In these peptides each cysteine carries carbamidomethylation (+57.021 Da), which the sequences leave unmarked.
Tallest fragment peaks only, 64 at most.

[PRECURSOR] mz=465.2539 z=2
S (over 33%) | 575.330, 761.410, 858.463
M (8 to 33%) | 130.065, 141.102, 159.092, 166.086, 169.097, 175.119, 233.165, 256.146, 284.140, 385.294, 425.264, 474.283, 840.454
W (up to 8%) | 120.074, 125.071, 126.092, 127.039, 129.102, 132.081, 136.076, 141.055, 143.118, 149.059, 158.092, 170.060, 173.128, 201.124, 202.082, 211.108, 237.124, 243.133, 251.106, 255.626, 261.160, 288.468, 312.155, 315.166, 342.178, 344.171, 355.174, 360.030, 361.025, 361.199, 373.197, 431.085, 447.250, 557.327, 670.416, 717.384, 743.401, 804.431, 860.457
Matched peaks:
mz,ion
175.119,y1
361.199,y2
474.283,y3
575.330,y4
761.410,y5
858.463,y6
169.097,b2
355.174,b3
158.092,y1-NH3
344.171,y2-NH3
743.401,y5-H2O
840.454,y6-H2O
141.102,a2
256.146,int PW-CO
284.140,int PW
159.092,imm. W
Peptide call: APWTLWR
Probability correct: 0.99
Modified residues: none | Error: +1.4 ppm | Cleavages seen: 6 of 6 | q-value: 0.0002 | Measured neutral mass: 928.493 Da

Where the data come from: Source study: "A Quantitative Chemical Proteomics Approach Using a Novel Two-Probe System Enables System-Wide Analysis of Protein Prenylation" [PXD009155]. Species listed for the study: Homo sapiens and Mus musculus. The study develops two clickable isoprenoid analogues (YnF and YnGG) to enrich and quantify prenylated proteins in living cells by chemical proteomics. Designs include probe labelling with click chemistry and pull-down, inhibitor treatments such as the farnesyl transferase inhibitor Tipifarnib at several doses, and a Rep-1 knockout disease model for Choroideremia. The proteins underwent trypsin digestion. Instrument: Q Exactive.